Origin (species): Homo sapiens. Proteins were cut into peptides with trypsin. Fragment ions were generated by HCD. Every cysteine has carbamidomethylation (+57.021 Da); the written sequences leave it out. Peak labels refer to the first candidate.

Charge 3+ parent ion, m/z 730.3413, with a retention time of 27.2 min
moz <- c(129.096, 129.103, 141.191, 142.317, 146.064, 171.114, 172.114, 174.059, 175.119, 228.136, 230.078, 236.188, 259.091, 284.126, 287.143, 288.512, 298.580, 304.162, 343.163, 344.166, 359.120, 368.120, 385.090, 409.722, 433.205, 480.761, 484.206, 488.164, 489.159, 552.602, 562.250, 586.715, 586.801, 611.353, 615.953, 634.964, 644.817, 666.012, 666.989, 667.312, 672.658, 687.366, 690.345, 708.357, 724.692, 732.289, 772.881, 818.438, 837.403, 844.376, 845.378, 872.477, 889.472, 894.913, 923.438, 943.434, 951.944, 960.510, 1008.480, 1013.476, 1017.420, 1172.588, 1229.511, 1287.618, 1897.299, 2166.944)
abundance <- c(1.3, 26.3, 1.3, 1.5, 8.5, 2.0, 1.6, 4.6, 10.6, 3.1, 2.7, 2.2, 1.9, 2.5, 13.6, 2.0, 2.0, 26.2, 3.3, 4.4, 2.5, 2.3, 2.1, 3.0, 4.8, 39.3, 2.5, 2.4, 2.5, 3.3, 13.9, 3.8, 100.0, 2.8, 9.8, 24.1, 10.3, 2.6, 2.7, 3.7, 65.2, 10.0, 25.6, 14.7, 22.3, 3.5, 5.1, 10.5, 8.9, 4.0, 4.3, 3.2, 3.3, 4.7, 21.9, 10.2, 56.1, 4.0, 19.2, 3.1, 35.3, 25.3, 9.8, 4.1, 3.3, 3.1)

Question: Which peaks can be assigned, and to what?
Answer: 175.119 y1; 304.162 y2; 433.205 y3; 562.250 y4; 690.345 y5; 818.438 y6; 409.722 y6++; 889.472 y7; 960.510 y8; 480.761 y8++; 1172.588 y10; 586.801 y10++; 1287.618 y11; 708.357 y12++; 772.881 y13++; 837.403 y14++; 894.913 y15++; 923.438 y16++; 615.953 y16+++; 951.944 y17++; 634.964 y17+++; 1008.480 y18++; 672.658 y18+++; 174.059 b1; 287.143 b2; 344.166 b3; 1017.420 b9; 1229.511 b11; 943.434 b17++; 146.064 a1; 171.114 int. LG; 228.136 int. LGG; 230.078 int. GGD; 259.091 int. EE; 284.126 int. PDA; 343.163 int. LGGD; 359.120 int. GGDE; 611.353 int. PDAAKK

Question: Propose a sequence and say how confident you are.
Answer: [+42.0106]-MLGGDEEKDPDAAKKEEER, probability 0.99